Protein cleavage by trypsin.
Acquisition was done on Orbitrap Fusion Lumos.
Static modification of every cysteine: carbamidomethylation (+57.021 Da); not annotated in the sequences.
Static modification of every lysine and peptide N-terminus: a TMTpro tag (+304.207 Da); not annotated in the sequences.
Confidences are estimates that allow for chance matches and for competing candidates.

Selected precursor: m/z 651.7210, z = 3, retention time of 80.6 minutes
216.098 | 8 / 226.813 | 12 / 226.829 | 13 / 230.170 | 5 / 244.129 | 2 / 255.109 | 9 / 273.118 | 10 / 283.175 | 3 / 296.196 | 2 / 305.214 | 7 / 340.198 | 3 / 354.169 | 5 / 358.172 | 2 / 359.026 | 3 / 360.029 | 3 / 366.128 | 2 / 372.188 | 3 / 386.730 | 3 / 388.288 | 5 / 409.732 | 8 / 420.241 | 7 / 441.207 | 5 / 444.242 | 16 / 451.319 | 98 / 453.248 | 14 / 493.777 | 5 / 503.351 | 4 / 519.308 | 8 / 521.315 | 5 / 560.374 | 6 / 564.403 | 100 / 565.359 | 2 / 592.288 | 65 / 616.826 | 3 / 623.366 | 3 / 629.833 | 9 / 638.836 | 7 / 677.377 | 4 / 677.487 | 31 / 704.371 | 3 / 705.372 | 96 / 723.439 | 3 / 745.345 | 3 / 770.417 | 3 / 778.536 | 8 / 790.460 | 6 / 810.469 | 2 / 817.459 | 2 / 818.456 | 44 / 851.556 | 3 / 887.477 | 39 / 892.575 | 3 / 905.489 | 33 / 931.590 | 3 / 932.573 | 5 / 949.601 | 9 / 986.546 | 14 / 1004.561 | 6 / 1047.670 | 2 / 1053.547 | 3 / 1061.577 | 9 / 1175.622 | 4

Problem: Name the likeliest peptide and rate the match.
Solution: DGDLISVGNTLIK (very strong, 99%)

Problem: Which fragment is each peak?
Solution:
internal-NT 216.098
internal-SVG 244.129
internal-GNT-18 255.109
internal-GNT 273.118
whole tag 305.214
internal-SVGN 358.172
internal-VGNT 372.188
b(1) 420.241
y(1) 451.319
y(2) 564.403
b(3) 592.288
a(4) 677.377
y(3) 677.487
b(4) 705.372
y(4) 778.536
a(5) 790.460
b(5) 818.456
b(6)-18 887.477
y(5) 892.575
b(6) 905.489
y(6)-18 931.590
y(6)-17 932.573
y(6) 949.601
b(7)-18 986.546
b(7) 1004.561
b(8) 1061.577
b(9) 1175.622

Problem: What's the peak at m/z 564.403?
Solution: The peak at m/z 564.403 is the ion y(2), which here means the last 2 residues (IK), charge 1+.

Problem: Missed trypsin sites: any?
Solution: Missed sites: 0.